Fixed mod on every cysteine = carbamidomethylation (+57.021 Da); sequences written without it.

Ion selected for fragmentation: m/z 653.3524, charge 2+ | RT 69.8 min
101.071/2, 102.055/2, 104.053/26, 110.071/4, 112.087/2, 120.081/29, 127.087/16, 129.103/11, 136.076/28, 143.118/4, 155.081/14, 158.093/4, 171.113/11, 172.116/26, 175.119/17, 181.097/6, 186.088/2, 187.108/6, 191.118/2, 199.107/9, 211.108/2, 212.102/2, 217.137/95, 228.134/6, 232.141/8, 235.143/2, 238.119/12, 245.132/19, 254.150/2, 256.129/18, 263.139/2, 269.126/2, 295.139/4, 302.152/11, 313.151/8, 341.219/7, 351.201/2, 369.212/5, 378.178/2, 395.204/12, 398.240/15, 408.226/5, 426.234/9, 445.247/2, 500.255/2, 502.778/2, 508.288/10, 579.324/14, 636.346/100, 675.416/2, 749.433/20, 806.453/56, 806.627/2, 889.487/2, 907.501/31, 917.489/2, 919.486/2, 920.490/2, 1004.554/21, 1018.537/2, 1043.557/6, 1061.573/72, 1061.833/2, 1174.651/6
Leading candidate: MLGPTGIGALYGR (prob. 0.99)
Modifications: none
Calculated monoisotopic mass: 1304.6911 Da
Error: -0.6 ppm
Explained intensity: 83%
Residues the ladder does not order: none
Annotated peaks:
104.053	imm M
112.087	imm R-NH3
127.087	internal GP-CO
136.076	imm Y
143.118	internal LG-CO
155.081	internal GP
158.093	y1-NH3
171.113	internal LG
175.119	y1
181.097	internal PT-H2O
199.107	internal PT
217.137	a2
228.134	internal GIG
232.141	y2
238.119	internal GPT-H2O
245.132	b2
256.129	internal GPT
302.152	b3
313.151	internal GPTG
369.212	internal LGPT
378.178	y3-NH3
395.204	y3
426.234	internal PTGIG
445.247	y9-H2O++
500.255	b5
502.778	y10++
508.288	y4
579.324	y5
636.346	y6
749.433	y7
806.453	y8
889.487	y9-H2O
907.501	y9
1004.554	y10
1043.557	y11-H2O
1061.573	y11
1174.651	y12

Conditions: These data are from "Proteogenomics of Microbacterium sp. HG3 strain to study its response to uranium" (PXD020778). This sample is of Microbacterium sp. origin. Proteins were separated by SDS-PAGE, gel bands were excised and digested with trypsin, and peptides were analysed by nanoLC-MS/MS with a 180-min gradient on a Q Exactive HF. The sample: strain: HG3. Digestion protease: trypsin. Acquisition was done on Q Exactive HF.